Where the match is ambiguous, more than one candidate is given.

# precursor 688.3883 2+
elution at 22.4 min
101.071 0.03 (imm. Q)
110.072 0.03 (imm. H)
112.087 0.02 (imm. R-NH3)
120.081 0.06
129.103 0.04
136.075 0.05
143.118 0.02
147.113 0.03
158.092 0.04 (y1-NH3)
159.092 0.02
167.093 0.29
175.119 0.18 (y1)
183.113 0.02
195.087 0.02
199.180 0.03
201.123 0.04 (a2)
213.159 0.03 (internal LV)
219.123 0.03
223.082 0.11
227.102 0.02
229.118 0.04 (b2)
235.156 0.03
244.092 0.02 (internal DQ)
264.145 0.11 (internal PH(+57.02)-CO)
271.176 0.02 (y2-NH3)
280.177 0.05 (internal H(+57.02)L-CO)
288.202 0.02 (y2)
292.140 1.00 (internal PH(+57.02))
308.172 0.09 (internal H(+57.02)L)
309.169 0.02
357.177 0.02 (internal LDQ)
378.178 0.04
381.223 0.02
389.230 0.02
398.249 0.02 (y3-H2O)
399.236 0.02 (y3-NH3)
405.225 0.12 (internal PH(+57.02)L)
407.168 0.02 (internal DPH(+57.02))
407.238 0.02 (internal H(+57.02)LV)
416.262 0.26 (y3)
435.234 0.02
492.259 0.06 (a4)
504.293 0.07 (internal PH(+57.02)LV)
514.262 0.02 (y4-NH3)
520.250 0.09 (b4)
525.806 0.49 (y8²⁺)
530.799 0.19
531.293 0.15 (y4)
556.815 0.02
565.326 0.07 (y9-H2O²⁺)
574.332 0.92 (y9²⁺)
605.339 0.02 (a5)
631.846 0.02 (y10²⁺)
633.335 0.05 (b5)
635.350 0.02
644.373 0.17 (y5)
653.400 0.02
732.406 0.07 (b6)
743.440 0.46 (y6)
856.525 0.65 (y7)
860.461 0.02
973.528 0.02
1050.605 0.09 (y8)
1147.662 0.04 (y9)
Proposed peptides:
* LDPH(+57.02)LVLDQLR, 90%
Calculated mass: 1374.7619 Da
Share of listed intensity explained: 82%
Backbone bonds with an ion: 10 of 10
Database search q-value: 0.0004
Measured neutral mass: 1374.762 Da
Order not fixed by the main ion series: none

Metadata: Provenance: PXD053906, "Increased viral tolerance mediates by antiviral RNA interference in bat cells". The sample was prepared from Pteropus alecto. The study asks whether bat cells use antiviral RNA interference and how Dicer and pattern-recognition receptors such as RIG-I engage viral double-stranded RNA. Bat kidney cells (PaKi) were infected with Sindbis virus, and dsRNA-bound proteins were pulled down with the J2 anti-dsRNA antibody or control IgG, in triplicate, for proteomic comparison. Recorded for this sample: strain: PaKi (bat kidney cell line); material: cell lysate immunoprecipitate; treatment: Sindbis virus (SINV-GFP) infection; dose: MOI 0.5; time: 24 h post infection; extract: J2 anti-dsRNA antibody pull-down. Digestion enzyme: trypsin. Peptides were fragmented with HCD and the spectra were recorded on Q Exactive HF.